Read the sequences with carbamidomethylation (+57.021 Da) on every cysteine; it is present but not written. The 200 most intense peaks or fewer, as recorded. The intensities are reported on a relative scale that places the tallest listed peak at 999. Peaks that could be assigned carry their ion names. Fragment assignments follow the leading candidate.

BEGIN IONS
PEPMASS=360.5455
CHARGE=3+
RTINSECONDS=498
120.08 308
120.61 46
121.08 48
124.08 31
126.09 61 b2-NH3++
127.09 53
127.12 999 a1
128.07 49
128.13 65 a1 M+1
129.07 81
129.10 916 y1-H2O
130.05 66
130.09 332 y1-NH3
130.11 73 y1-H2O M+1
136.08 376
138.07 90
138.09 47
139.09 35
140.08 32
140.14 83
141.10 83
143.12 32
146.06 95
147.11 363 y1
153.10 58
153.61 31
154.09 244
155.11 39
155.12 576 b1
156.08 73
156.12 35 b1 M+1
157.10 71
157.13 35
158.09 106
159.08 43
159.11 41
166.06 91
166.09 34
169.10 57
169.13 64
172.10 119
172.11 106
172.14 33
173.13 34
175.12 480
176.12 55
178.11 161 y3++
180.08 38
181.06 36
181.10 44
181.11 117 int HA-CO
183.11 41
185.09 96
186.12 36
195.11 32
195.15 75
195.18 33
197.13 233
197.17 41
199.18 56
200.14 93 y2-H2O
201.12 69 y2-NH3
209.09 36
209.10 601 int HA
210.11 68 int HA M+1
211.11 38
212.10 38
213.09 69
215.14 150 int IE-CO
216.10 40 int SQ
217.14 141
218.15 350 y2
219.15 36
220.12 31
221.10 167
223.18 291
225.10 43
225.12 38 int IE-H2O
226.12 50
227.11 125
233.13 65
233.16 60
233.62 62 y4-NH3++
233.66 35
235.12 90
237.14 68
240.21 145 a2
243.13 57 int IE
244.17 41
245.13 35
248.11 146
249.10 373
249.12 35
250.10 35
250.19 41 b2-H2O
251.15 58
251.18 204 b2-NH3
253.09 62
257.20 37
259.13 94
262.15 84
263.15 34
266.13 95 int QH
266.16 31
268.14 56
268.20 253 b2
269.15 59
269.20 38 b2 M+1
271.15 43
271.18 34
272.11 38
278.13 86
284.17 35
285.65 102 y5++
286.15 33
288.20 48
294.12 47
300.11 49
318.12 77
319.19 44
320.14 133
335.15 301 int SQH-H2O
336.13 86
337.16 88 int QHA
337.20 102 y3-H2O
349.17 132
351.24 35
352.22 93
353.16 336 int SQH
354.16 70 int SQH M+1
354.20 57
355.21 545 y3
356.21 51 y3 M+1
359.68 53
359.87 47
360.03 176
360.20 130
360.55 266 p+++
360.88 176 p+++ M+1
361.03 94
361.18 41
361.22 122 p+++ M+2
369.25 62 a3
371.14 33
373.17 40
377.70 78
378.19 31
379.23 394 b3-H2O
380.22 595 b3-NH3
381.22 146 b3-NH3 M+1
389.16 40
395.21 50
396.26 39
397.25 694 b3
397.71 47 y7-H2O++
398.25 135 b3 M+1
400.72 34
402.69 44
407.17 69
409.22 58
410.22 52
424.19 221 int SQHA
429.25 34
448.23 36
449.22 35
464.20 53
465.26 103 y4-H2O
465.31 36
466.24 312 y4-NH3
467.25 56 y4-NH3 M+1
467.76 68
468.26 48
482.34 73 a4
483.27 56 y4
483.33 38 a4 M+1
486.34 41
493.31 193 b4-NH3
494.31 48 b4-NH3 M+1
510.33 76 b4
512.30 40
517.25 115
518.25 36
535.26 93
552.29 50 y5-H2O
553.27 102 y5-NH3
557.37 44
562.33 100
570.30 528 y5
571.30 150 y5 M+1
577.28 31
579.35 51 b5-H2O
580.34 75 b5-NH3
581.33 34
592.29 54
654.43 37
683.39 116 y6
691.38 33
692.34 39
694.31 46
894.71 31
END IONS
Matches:
1) [Delta:H(2)C(2)]-KIEISQHAK (0.90)
Calculated monoisotopic mass: 1078.6135 Da | Matched intensity: 56% | Bond coverage: 8 of 8 | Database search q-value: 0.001 | Taxon: Homo sapiens

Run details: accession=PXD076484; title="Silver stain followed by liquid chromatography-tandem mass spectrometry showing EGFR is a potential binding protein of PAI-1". The biological material was derived from Homo sapiens. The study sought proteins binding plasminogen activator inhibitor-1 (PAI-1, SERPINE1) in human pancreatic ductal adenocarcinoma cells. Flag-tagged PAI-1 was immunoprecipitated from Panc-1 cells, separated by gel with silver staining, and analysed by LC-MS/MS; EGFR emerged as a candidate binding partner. Sample conditions: strain: Panc-1; material: pancreatic ductal adenocarcinoma cells; treatment: pull-down with bait Flag-PAI-1; extract: anti-Flag immunoprecipitate. Digestion was done with trypsin. The peptide ions were fragmented by HCD; the mass spectrometer was Q Exactive Plus.